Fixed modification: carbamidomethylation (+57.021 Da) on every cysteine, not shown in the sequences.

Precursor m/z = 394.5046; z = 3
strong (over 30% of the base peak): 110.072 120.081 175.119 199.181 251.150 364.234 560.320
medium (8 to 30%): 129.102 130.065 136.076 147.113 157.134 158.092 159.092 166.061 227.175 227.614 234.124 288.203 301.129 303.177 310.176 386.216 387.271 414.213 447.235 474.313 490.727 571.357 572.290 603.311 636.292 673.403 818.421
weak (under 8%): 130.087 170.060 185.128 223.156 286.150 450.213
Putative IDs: {"M[Oxidation]GGFHWM[Oxidation]QR": "99%"}
Mods: oxidation on M1 and oxidation on M7 | Chemical formula: C51H72N16O13S2 | Theoretical neutral mass: 1180.4906 Da | Neutral mass: 1180.492 Da
Marked peaks:
110.072 imm(H)
120.081 imm(F)
158.092 y1-NH3
159.092 imm(W)
175.119 y1
286.150 y2-NH3
303.177 y2
386.216 y3-CH4SO
450.213 y3
572.290 y4-CH4SO
636.292 y4
Probably mixed in: ILHSCPSVLR (3+, m/z 394.55): b2 227.175, y2 288.203, b3 364.234, y3 387.271, y5 571.357, y7 818.421

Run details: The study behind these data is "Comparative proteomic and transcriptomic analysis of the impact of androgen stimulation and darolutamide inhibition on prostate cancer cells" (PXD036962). In terms of species, the sample is from Homo sapiens. Sample conditions: strain: VCaP; material: prostate cancer cell line. Digestion: trypsin. MS2 spectra: HCD, acquired on Q Exactive Plus.